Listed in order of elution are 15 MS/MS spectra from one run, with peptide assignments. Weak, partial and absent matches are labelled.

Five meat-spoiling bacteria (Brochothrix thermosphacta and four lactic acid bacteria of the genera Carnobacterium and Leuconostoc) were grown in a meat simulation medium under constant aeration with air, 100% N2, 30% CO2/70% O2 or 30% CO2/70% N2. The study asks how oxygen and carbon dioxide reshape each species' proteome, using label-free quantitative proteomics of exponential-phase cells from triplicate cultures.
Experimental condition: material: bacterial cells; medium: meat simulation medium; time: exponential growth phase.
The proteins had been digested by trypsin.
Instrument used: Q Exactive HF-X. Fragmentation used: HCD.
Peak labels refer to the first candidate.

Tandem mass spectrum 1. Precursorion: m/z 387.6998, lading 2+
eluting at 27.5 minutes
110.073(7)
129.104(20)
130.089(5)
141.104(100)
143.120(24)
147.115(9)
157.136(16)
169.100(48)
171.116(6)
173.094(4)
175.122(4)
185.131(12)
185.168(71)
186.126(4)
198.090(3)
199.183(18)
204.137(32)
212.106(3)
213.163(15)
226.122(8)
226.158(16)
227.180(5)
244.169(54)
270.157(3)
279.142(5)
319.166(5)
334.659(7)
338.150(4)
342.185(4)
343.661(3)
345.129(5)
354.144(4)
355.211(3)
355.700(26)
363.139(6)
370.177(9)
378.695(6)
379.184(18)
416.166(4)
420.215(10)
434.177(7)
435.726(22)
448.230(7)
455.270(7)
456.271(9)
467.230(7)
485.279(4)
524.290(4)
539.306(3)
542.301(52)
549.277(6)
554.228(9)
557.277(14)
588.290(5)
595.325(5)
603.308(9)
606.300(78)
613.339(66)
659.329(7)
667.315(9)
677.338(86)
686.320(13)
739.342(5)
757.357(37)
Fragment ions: {"y1 +K": 147.115, "y2 +P": 244.169, "y4 +GM[+15.9949]": 448.230, "y5 +T": 549.277, "y6 +G": 606.300, "y7 +A": 677.338, "b2 +PA": 169.100, "b3 +G": 226.122, "y1-H2O": 129.104, "y1-NH3": 130.089, "y2-H2O": 226.158, "y5-CH4SO": 485.279, "y6-CH4SO": 542.301, "y6-H2O": 588.290, "y7-CH4SO": 613.339, "y7-H2O": 659.329, "b6-CH4SO": 467.230, "a2": 141.104, "prec-CH4SO^2": 355.700, "prec-H2O^2": 378.695, "prec-NH3^2": 379.184, "GTGM[+15.9949] internal": 363.139}
Peptide: PAGTGM[+15.9949]PK (99%)

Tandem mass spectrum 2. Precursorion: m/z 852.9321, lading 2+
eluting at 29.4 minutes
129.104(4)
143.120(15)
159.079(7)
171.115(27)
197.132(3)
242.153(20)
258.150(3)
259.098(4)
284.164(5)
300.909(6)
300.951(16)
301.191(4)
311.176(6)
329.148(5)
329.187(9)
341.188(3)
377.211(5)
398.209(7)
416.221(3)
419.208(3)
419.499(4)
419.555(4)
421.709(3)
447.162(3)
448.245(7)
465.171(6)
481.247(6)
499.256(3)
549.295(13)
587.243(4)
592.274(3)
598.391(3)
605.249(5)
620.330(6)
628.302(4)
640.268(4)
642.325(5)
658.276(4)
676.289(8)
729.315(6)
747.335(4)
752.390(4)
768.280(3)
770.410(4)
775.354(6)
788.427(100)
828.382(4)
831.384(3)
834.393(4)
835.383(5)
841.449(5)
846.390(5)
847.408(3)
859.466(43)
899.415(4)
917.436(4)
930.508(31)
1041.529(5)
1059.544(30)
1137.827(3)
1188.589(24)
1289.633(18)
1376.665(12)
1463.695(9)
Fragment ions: {"y3 +TEK": 377.211, "y4 +A": 448.245, "y5 +T": 549.295, "y6 +A": 620.330, "y8 +PA": 788.427, "y9 +A": 859.466, "y10 +A": 930.508, "y11 +E": 1059.544, "y12 +E": 1188.589, "y13 +T": 1289.633, "y14 +S": 1376.665, "y15 +S": 1463.695, "b2 +AV": 171.115, "b3 +A": 242.153, "b4 +S": 329.187, "b5 +S": 416.221, "b8 +TEE": 775.354, "b9 +A": 846.390, "b10 +A": 917.436, "y1-H2O": 129.104, "y2-H2O": 258.150, "y8-H2O": 770.410, "y9-H2O": 841.449, "y11-H2O": 1041.529, "b4-H2O": 311.176, "b5-H2O": 398.209, "b6-H2O": 499.256, "b7-H2O": 628.302, "b9-H2O": 828.382, "b10-H2O": 899.415, "a2": 143.120, "a4": 301.191, "AS internal": 159.079, "EE internal": 259.098, "PAAT internal": 341.188}
Peptide: AVASSTEEAAPAATATEK (99%)

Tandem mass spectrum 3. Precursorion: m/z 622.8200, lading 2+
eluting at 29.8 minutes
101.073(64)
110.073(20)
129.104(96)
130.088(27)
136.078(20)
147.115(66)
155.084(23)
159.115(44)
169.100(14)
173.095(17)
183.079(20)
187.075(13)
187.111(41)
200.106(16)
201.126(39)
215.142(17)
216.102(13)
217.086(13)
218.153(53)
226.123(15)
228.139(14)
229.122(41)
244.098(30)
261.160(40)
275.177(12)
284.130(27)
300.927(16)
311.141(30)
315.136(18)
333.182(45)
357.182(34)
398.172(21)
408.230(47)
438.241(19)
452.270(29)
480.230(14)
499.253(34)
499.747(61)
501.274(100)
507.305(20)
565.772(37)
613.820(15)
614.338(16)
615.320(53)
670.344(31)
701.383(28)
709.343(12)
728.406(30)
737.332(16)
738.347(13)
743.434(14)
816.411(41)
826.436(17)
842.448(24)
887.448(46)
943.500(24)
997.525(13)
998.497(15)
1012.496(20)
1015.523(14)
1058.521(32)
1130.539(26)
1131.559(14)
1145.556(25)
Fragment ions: {"y1 +K": 147.115, "y2 +A": 218.153, "y3 +N[+0.9840]": 333.182, "y5 +PA": 501.274, "y6 +N": 615.320, "y7 +L": 728.406, "y8 +N": 842.448, "y9 +T": 943.500, "y10 +D": 1058.521, "y11 +S": 1145.556, "b2 +VS": 187.111, "y1-H2O": 129.104, "y1-NH3": 130.088, "y2-NH3": 201.126, "b2-H2O": 169.100, "b3-H2O": 284.130, "a2": 159.115, "prec-H2O^2": 613.820, "NPAN[+0.9840] internal": 398.172}
Peptide: VSDTNLNPAN[+0.9840]AK (99%)

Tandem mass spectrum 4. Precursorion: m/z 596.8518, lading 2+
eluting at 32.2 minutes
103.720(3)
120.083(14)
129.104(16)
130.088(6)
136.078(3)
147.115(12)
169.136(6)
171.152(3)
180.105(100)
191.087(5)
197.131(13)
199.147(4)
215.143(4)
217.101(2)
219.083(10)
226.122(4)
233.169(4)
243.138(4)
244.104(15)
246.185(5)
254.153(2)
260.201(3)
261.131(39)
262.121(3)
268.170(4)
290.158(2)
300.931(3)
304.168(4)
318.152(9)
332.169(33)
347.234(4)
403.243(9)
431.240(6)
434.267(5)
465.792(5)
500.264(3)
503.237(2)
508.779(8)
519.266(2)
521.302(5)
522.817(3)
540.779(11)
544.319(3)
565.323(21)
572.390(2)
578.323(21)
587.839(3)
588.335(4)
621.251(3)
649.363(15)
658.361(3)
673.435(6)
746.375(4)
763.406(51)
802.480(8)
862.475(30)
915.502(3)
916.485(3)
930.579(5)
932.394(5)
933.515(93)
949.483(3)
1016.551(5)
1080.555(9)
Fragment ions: {"y1 +K": 147.115, "y2 +V": 246.185, "y6": 572.390, "y7 +T": 673.435, "y8 +E": 802.480, "y9 +K": 930.579, "y9^2": 465.792, "y10^2 +N": 522.817, "b2 +FN": 262.121, "b4 +KE": 519.266, "y1-H2O": 129.104, "y1-NH3": 130.088, "prec-NH3^2": 587.839, "imm F": 120.083, "prec-NH3^2 13C": 588.335}
Peptide: FNKETGGLVVK isolated at M+1 (80%)

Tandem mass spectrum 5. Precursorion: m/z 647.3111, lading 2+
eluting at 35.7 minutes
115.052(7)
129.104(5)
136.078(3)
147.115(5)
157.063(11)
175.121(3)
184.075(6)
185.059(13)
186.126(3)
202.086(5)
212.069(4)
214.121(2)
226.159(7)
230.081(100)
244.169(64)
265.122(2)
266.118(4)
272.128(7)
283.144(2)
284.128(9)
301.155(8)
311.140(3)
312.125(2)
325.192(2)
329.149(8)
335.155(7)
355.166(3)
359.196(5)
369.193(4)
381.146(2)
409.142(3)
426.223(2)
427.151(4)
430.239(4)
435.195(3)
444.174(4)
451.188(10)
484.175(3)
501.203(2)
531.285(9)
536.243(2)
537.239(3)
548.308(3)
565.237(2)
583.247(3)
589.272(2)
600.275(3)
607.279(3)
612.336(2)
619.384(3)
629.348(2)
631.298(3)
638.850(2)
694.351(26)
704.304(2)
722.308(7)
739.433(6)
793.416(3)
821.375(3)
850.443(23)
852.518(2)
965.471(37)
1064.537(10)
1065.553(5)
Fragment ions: {"y1 +K": 147.115, "y2 +P": 244.169, "y3 +D": 359.196, "y4 +A": 430.239, "y5 +T": 531.285, "y6 +Y": 694.351, "y7 +V": 793.416, "y8 +G": 850.443, "y9 +D": 965.471, "y10 +V": 1064.537, "b2 +NN[+0.9840]": 230.081, "b3 +V": 329.149, "b4 +D": 444.174, "b5 +G": 501.203, "b6 +V": 600.275, "y1-H2O": 129.104, "y2-H2O": 226.159, "b2-H2O": 212.069, "b3-H2O": 311.140, "b3-NH3": 312.125, "b4-NH3": 427.151, "b5-NH3": 484.175, "b6-NH3": 583.247, "a2": 202.086, "a3": 301.155, "YT internal": 265.122, "VDG internal": 272.128, "ADP internal": 284.128, "DGVY internal": 435.195, "YTAD internal": 451.188, "imm Y": 136.078}
Peptide: NN[+0.9840]VDGVYTADPK (95%)

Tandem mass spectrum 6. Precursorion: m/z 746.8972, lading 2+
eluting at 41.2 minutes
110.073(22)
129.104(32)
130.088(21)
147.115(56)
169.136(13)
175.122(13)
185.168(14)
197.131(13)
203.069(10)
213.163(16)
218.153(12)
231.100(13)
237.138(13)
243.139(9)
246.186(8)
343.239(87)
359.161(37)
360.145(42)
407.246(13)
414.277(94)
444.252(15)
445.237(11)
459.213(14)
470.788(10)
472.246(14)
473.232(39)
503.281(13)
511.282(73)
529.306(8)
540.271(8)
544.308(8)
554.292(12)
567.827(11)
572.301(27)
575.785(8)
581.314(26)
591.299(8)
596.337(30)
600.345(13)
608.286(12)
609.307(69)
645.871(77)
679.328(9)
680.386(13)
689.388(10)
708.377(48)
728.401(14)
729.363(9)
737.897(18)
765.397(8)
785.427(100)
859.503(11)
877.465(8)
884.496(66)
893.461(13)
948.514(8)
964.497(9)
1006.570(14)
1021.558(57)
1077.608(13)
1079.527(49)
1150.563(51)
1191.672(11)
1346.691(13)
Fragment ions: {"y1 +K": 147.115, "y2 +V": 246.186, "y3 +P": 343.239, "y4 +A": 414.277, "y5 +D": 529.306, "y6 +A": 600.345, "y7 +Q": 728.401, "y8 +G": 785.427, "y9 +V": 884.496, "y10 +H": 1021.558, "y10^2": 511.282, "y11^2 +L": 567.827, "y12 +G": 1191.672, "y12^2": 596.337, "y13^2 +V": 645.871, "b2 +SD": 203.069, "b4 +VG": 359.161, "b5 +L": 472.246, "b6 +H": 609.307, "b7 +V": 708.377, "b8 +G": 765.397, "b9 +Q": 893.461, "b10 +A": 964.497, "b11 +D": 1079.527, "b11^2": 540.271, "b12 +A": 1150.563, "b12^2": 575.785, "b14 +PV": 1346.691, "y1-H2O": 129.104, "y1-NH3": 130.088, "b6-H2O": 591.299, "a5": 444.252, "a6": 581.314, "a7": 680.386, "prec-H2O^2": 737.897, "PV-CO internal": 169.136, "PV internal": 197.131, "HV internal": 237.138, "VGLH internal": 407.246, "imm H": 110.073}
Peptide: SDVGLHVGQADAPVK (90%)

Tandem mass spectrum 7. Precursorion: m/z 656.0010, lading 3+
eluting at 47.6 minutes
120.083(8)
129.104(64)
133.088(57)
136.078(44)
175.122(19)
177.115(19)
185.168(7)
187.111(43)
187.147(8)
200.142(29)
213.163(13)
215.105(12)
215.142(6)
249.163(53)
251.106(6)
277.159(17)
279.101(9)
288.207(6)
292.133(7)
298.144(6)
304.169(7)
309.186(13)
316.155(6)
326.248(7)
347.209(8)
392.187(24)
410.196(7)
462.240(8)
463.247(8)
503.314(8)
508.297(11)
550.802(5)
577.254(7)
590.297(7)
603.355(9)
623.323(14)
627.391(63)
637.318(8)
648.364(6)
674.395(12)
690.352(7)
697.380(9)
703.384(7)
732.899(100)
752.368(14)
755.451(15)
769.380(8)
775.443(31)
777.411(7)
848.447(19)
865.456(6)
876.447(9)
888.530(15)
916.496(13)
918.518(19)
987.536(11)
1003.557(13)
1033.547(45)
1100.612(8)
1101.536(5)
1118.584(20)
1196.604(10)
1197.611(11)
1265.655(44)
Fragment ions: {"y1 +R": 175.122, "y2 +I": 288.207, "y4 +GY": 508.297, "y5 +N[+0.9840]": 623.323, "y6 +E": 752.368, "y7 +I": 865.456, "y11^2": 637.318, "y13^2 +YT": 769.380, "y15^2 +TI": 876.447, "b2 +DV": 215.105, "b3 +T": 316.155, "b10": 1101.536, "b3-H2O": 298.144, "b11-H2O": 1196.604, "a2": 187.111, "imm Y": 136.078, "b11-H2O 13C": 1197.611}
Peptide: DVTIYTHDGVIEN[+0.9840]GYIR (99%)

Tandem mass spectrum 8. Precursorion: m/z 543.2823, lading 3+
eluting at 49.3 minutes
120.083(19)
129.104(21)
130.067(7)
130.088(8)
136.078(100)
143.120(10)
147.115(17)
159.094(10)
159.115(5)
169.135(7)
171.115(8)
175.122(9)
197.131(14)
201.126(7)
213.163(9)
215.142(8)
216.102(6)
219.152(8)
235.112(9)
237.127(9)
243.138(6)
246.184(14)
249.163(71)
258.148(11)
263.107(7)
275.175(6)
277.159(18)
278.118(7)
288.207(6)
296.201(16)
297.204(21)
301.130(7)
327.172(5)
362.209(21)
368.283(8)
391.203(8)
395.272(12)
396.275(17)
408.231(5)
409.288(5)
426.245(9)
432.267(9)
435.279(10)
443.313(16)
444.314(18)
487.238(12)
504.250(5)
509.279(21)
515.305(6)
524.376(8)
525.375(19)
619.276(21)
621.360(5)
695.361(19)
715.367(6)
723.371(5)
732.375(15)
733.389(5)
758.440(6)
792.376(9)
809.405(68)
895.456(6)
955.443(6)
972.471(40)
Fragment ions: {"y1 +K": 147.115, "y2 +Q": 275.175, "y4 +DN": 504.250, "y5 +D": 619.276, "y6 +L": 732.375, "b4": 432.267, "b7 +WNY": 895.456, "y1-H2O": 129.104, "y1-NH3": 130.088, "y2-NH3": 258.148, "b6-NH3": 715.367, "NYL internal": 391.203, "imm F": 120.083, "imm Y": 136.078, "imm W": 159.094}
Peptide: KGVFWNYLDDNQK isolated at M+1 (90%)

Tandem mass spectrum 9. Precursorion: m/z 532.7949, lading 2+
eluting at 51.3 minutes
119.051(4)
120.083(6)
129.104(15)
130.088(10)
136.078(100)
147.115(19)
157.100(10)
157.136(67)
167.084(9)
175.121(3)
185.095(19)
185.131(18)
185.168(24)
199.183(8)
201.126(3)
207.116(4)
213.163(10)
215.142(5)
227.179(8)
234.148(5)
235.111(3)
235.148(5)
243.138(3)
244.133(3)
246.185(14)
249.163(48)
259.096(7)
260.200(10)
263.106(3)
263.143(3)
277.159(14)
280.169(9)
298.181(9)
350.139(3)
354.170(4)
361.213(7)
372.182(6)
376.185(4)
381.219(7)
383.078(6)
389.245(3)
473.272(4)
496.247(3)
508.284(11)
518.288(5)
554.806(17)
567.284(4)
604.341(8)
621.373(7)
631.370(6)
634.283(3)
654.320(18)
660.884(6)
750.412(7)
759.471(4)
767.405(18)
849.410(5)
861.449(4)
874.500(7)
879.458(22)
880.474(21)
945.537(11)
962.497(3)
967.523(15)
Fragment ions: {"y1 +K": 147.115, "y2 +S": 234.148, "y3 +F": 381.219, "y4 +D": 496.247, "y5 +A": 567.284, "y6 +S": 654.320, "y7 +L": 767.405, "y9 +SI": 967.523, "b2 +PS": 185.095, "b3 +I": 298.181, "y1-H2O": 129.104, "y1-NH3": 130.088, "b2-H2O": 167.084, "b3-H2O": 280.169, "a2": 157.100, "DFS internal": 350.139, "imm F": 120.083}
Peptide: PSILSADFSK (99%)

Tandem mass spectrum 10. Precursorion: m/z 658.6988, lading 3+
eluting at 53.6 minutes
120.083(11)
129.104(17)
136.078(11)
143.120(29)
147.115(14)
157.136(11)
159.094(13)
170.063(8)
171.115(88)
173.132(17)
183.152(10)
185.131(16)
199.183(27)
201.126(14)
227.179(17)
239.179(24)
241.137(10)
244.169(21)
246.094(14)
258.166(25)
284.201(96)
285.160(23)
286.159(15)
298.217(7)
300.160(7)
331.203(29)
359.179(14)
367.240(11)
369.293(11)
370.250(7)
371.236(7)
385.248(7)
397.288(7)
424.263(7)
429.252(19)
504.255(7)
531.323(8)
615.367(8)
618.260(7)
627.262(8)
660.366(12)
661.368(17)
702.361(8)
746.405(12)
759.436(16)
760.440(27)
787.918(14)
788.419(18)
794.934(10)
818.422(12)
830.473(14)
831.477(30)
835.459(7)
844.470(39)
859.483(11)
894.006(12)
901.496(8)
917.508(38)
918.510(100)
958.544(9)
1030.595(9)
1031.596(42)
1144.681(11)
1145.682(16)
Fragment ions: {"y6": 615.367, "y7 +M": 746.405, "y14^2": 794.934, "y15^2 +V": 844.470, "y16^2 +V": 894.006, "b2 +WV": 286.159, "a2": 258.166, "imm Y": 136.078, "imm W": 159.094}
Peptide: WVVLRYPNQAMAQLAGR isolated at M+1 (80%)

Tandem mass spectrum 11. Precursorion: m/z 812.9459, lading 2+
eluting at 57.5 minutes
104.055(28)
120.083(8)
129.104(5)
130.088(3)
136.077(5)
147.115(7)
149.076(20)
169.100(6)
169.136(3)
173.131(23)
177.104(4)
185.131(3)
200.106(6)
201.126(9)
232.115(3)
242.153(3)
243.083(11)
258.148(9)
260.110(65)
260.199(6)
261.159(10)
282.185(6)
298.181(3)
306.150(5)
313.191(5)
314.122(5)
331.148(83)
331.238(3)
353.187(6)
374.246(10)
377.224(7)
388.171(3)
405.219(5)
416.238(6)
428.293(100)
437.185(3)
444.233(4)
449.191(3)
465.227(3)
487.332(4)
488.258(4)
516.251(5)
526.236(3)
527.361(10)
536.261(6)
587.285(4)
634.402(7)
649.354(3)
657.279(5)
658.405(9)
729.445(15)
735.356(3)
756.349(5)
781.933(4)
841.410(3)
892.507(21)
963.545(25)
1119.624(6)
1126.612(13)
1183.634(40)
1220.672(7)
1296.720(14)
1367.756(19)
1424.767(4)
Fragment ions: {"y1 +K": 147.115, "y2 +N": 261.159, "y3 +I": 374.246, "y4 +I": 487.332, "y5 +F": 634.402, "y9": 1119.624, "y10 +T": 1220.672, "y12 +GF": 1424.767, "b2 +SI": 201.126, "b3 +G": 258.148, "b4 +F": 405.219, "y1-H2O": 129.104, "y1-NH3": 130.088, "b5-H2O": 488.258, "a2": 173.131, "a4": 377.224, "imm F": 120.083}
Peptide: SIGFTN[+0.9840]EQIFIINK (75%) or SIGFTNEQ[+0.9840]IFIINK (20%)
The site of the modification is ambiguous.

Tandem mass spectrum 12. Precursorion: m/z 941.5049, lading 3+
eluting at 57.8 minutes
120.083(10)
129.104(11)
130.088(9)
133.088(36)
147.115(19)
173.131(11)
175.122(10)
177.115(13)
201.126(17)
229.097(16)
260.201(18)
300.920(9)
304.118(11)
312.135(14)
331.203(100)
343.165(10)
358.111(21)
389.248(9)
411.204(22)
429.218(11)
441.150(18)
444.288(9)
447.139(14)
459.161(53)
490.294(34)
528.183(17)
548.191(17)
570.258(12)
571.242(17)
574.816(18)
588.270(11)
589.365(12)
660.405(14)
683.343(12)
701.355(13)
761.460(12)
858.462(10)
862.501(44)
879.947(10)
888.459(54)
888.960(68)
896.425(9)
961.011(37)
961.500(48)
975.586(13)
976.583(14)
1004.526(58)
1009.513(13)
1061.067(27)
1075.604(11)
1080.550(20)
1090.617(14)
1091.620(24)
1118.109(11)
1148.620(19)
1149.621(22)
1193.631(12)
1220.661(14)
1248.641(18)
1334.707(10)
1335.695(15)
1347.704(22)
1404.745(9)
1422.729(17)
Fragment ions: {"y1 +K": 147.115, "y3 +PS": 331.203, "y4 +I": 444.288, "y9": 1075.604, "y17^2": 961.011, "y18^2 +S": 1004.526, "y19^2 +I": 1061.067, "b2 +LS": 201.126, "b6": 588.270, "b7 +L": 701.355, "y1-H2O": 129.104, "y1-NH3": 130.088, "b6-H2O": 570.258, "b6-NH3": 571.242, "b7-H2O": 683.343, "a2": 173.131, "NDL internal": 343.165, "imm F": 120.083}
Peptide: LSGTNDLISPSQGFESLFQNNKIPSK isolated at M+1 (90%)

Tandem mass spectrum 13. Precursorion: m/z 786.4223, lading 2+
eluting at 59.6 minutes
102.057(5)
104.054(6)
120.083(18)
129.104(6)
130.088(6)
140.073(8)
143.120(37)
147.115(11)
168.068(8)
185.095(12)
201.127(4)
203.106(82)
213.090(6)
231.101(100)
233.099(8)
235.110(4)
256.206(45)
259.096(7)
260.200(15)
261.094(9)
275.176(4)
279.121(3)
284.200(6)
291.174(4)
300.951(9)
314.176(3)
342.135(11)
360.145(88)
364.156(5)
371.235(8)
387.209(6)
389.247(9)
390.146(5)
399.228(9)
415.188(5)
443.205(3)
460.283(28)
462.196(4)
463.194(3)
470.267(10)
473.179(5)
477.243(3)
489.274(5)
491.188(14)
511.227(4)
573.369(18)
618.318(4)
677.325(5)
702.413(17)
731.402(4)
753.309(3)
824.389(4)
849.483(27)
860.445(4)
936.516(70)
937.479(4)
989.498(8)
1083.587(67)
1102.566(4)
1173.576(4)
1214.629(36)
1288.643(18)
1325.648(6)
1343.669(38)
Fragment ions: {"y1 +K": 147.115, "y2 +Q": 275.176, "y4 +DV": 489.274, "y5 +E": 618.318, "y6 +L": 731.402, "y7 +E": 860.445, "y8 +E": 989.498, "y9 +L": 1102.566, "y11 +DA": 1288.643, "b2 +[+57.0215]-LI": 284.200, "b3 +D": 399.228, "b4 +A": 470.267, "y1-H2O": 129.104, "y1-NH3": 130.088, "b8-H2O": 936.516, "a1": 143.120, "a2": 256.206, "a3": 371.235, "ALE internal": 314.176, "imm E": 102.057}
Peptide: [+57.0215]-LIDALEELEDVQK (70%)

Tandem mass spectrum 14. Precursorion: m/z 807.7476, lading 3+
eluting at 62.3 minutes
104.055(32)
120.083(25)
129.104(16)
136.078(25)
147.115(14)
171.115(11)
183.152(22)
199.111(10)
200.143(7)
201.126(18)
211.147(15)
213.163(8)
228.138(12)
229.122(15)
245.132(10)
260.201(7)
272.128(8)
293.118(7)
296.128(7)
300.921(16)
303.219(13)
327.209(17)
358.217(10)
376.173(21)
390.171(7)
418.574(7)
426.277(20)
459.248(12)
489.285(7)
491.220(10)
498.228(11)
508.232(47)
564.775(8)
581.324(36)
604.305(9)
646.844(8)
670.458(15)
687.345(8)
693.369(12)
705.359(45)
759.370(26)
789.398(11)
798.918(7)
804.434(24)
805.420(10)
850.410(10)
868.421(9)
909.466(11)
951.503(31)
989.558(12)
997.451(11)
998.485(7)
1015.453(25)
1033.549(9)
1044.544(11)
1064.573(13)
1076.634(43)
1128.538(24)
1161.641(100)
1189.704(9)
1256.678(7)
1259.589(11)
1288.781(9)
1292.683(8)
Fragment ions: {"y1 +K": 147.115, "y2 +R": 303.219, "y4 +AD": 489.285, "y7 +VSE": 804.434, "y8 +F": 951.503, "y10 +PL": 1161.641, "y10^2": 581.324, "y11 +M": 1292.683, "y11^2": 646.844, "b2 +TP": 199.111, "b4 +YE": 491.220, "b5 +L": 604.305, "b6 +T": 705.359, "b7 +Y": 868.421, "b8 +M[+15.9949]": 1015.453, "b9 +L": 1128.538, "b10 +M": 1259.589, "y1-H2O": 129.104, "b6-H2O": 687.345, "b7-H2O": 850.410, "b8-H2O": 997.451, "a2": 171.115, "PL-CO internal": 183.152, "PL internal": 211.147, "YE internal": 293.118, "PLF internal": 358.217, "PYE internal": 390.171, "imm M": 104.055, "imm F": 120.083, "imm Y": 136.078}
Peptide: TPYELTYM[+15.9949]LMPLFVSEADRK isolated at M+1 (98%)

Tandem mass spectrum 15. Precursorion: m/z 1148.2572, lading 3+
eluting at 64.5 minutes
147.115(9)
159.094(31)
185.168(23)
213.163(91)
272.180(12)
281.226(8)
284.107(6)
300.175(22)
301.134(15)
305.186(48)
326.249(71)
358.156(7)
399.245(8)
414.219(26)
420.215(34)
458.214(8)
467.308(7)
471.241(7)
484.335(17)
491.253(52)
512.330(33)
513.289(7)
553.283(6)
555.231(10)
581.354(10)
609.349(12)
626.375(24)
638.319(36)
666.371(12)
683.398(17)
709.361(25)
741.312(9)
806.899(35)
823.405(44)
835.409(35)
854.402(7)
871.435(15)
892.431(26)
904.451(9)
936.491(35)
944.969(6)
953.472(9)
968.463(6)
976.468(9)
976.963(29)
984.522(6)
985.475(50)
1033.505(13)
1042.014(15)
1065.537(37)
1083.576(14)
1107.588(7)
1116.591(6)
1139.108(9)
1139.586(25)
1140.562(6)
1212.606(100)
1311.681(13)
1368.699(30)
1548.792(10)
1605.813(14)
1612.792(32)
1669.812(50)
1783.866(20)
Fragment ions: {"y14": 1612.792, "y14^2": 806.899, "y15 +G": 1669.812, "y15^2": 835.409, "y16 +N": 1783.866, "y16^2": 892.431, "y19^2 +DLA": 1042.014, "b4": 458.214}
Peptide: NLETGENGTLEISDLANGDYQLVETKAPTGYK isolated at M+2 (40%) or NLETGEN[+0.9840]GTLEISDLANGDYQLVETKAPTGYK isolated at M+1 (15%) or N[+0.9840]LETGENGTLEISDLANGDYQLVETKAPTGYK isolated at M+1 (5%)
Deamidation and a 13C precursor both add about 1 Da.